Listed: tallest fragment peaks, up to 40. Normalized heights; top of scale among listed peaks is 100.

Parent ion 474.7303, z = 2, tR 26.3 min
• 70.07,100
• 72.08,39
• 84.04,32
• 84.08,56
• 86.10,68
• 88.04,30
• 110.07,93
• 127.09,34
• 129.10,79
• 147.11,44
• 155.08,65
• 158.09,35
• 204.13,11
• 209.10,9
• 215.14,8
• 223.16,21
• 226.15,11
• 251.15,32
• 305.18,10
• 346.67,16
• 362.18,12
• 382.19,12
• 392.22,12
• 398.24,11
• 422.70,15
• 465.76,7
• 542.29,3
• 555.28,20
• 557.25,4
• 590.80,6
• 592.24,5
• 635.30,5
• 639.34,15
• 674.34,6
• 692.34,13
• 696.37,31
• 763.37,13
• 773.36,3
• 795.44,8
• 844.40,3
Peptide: NAAHYSTGK - 0.99
Chemical formula: C40H61N13O14 | Monoisotopic mass: 947.4461 Da | Share of listed intensity explained: 42% | Source protein: RING-type E3 ubiquitin-protein ligase PPIL2 (Ppil2, Q9D787) | Protein positions: 237-245 | Protein's organism: Mus musculus | Termini: one end was not made by the enzyme | Order not shown by the fragments: N1-A2
Identified fragments: imm(K-NH3) (84.08), imm(H) (110.07), y1-H2O (129.10), y1 (147.11), a2 (158.09), y2 (204.13), y3 (305.18), y6++ (346.67), y7++ (382.19), y4 (392.22), y5 (555.28), b5 (557.25), y6-H2O (674.34), y6 (692.34), y7 (763.37)

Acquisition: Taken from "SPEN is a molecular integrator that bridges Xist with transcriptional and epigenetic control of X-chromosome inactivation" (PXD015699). Biological source: Mus musculus. Recorded for this sample: material: nuclear extract; extract: GFP-trap immunoprecipitate. Digest: trypsin. Tandem mass spectra were obtained on Q Exactive HF-X by means of HCD fragmentation.